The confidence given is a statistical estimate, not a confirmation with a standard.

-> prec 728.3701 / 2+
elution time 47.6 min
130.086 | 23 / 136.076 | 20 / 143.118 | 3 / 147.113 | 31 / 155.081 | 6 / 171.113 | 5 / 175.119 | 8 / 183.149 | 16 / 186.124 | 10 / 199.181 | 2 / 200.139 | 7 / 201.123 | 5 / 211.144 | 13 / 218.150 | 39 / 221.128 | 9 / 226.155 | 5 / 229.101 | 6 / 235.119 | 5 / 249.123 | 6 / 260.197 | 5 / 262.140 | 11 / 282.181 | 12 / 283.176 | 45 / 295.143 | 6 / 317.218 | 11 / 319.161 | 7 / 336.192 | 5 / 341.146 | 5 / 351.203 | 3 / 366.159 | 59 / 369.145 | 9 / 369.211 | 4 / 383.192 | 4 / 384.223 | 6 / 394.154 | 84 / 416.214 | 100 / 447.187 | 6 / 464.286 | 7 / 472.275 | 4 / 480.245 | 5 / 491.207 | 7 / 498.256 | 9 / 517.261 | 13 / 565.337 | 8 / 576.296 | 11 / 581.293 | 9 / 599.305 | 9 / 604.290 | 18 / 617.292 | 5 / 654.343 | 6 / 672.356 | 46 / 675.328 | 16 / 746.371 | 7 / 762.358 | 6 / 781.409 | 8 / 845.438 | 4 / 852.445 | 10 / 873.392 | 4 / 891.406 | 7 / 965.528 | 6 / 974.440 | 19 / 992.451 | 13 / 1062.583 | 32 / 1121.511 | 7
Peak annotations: 147.113 = y1 +K, 218.150 = y2 +A, 317.218 = y3 +V, 464.286 = y4 +F, 565.337 = y5 +T, 781.409 = y7 +SE, 852.445 = y8 +A, 965.528 = y9 +L, 1062.583 = y10 +P, 394.154 = b3 +C[+39.9949]LH, 491.207 = b4 +P, 604.290 = b5 +L, 675.328 = b6 +A, 762.358 = b7 +S, 891.406 = b8 +E, 992.451 = b9 +T, 130.086 = y1-NH3, 200.139 = y2-H2O, 201.123 = y2-NH3, 873.392 = b8-H2O, 974.440 = b9-H2O, 1121.511 = b10-H2O, 229.101 = a2, 366.159 = a3, 576.296 = a5, 143.118 = int(VA-CO), 171.113 = int(VA), 183.149 = int(PL-CO), 211.144 = int(PL), 221.128 = int(TF-CO), 235.119 = int(HP), 249.123 = int(TF), 282.181 = int(PLA), 369.211 = int(PLAS), 498.256 = int(PLASE), 599.305 = int(PLASET)
Best candidate: C[+39.9949]LHPLASETFVAK [70%]
Neutral mass: 1454.726 Da

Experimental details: Biological source: Equus caballus. The sample: material: synovial fluid; health: healthy; collection: post mortem, abattoir; extract: ProteoMiner low-abundance protein enrichment, on-bead tryptic digest. Proteins were cut into peptides with trypsin. Recorded on Q Exactive.